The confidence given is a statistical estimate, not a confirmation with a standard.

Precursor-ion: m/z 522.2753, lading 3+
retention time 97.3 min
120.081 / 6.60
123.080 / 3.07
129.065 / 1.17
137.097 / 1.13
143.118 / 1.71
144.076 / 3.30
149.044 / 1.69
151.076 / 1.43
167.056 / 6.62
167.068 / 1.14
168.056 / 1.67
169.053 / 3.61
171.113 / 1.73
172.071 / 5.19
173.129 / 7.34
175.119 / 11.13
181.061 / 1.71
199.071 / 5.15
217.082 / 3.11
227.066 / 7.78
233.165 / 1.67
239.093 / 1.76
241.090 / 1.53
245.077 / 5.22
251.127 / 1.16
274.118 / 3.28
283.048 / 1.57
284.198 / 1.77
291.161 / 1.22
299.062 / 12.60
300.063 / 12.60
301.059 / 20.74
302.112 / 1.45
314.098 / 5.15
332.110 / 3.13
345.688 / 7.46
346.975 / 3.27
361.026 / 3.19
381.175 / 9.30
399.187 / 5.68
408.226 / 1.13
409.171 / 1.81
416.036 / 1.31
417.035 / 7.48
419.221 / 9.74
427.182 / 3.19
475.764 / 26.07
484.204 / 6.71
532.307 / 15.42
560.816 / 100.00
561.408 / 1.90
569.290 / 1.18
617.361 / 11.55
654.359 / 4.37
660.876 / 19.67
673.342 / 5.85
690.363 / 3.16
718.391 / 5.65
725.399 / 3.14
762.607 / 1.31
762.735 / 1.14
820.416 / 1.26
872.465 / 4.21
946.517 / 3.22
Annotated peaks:
ion	m/z
y1	175.119
y5	690.363
y5^2+	345.688
y6^2+	419.221
y7^2+	475.764
y8^2+	532.307
y9^2+	560.816
y10^2+	617.361
y11^2+	660.876
y12^2+	718.391
b2	245.077
b3	332.110
y5-NH3	673.342
y6-NH3	820.416
b2-H2O	227.066
b3-H2O	314.098
b4-H2O	427.182
b5-H2O	484.204
a2	217.082
int. LG-CO	143.118
int. LG	171.113
int. LGI	284.198
immonium F	120.081
Best candidate: EDSLGILFPFRDR
How sure: confident
Not ruled out: none close
PTMs: none; Elemental formula: C71H109N19O21; Calculated monoisotopic mass: 1563.8045 Da; Explained intensity: 63%; Bond coverage: 9 of 12; Protein: Sal-like protein 1 (SALL1, Q9NSC2); Species: Homo sapiens; Precursor neutral mass: 1563.804 Da; Order taken from the database: P9-D12

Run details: The sample was sourced from Homo sapiens. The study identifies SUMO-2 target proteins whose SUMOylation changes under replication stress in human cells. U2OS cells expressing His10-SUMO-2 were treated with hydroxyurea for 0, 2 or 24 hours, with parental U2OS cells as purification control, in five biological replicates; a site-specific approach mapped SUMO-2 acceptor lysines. Sample conditions: strain: U2OS; treatment: hydroxyurea; time: 24 h; extract: His10-SUMO-2 conjugate purification (denaturing). The proteins underwent trypsin digestion. How were the ions fragmented? By HCD.